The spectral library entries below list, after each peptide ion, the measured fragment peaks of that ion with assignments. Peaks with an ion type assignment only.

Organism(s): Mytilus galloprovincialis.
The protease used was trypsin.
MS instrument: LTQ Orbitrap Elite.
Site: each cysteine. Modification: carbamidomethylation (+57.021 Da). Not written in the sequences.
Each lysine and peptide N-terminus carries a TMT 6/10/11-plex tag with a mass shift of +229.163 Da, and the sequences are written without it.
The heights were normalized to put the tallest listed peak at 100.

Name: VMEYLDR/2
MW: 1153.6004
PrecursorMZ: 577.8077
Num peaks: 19
112.087 9 imm R-NH3
136.075 28 imm Y
158.092 17 y1-NH3
175.119 100 y1
230.170 62 intact tag
273.119 13 y2-NH3
290.145 9 y2
301.244 18 a1
329.238 35 b1
392.181 9 int YLD
424.153 15 int MEY
460.279 20 b2
561.327 19 a3
566.292 25 y4
589.320 76 b3
695.335 11 y5
724.390 18 a4
752.383 56 b4
826.373 40 y6
How sure: 99%